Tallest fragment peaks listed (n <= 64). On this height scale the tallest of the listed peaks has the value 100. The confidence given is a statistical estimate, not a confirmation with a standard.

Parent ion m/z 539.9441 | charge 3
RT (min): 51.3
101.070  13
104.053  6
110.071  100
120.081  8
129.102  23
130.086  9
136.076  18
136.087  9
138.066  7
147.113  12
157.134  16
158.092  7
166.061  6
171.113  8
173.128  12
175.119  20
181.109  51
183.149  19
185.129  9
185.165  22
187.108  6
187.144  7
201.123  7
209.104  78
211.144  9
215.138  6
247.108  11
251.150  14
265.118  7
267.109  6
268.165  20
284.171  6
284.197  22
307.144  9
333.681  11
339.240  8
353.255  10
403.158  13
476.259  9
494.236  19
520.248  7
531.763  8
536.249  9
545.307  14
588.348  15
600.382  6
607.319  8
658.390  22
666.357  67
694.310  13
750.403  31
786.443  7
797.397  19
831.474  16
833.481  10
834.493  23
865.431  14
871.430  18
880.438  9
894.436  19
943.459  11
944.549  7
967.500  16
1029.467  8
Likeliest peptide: HAPLGIIDQHTQC[Carbamidomethyl]K
Certainty: 0.90
Modifications: carbamidomethylation on C13
Elemental formula: C69H112N22O21S
Monoisotopic mass: 1616.8093 Da
Share of listed intensity explained: 35%
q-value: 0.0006
Source protein: LP03867p (Dmel\CG3517, Q9VDW9)
Measured neutral mass: 1616.810 Da
Matched peaks:
- Imm-H, 110.071
- b2, 209.104
- a2, 181.109
- y1-H2O, 129.102
- int(LGI), 284.197
- int(PLG), 268.165
- Imm-Q, 101.070
- y1, 147.113
- y1-NH3, 130.086
- y4, 536.249
- y2, 307.144
- b5, 476.259
- y8, 1029.467
Looks chimeric with: HEAGVITNADVTNPHQVVVR/4 at m/z 539.79, with y1 175.119, b2 267.109, b5 494.236, y5 600.382, b6 607.319, y7 834.493

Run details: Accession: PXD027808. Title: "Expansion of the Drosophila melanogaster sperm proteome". Source organism: Drosophila melanogaster. Sperm in LDS buffer with reducing agent, 1D SDS-PAGE, in-gel trypsin digestion; nano C18 EASY-spray column, 120 min acetonitrile gradient; Q Exactive, data-dependent Top 20 MS/MS. Recorded for this sample: strain: w1118; material: sperm from seminal vesicles; time: 7 days old; medium: cornmeal medium. The protease here was trypsin. MS used: Q Exactive.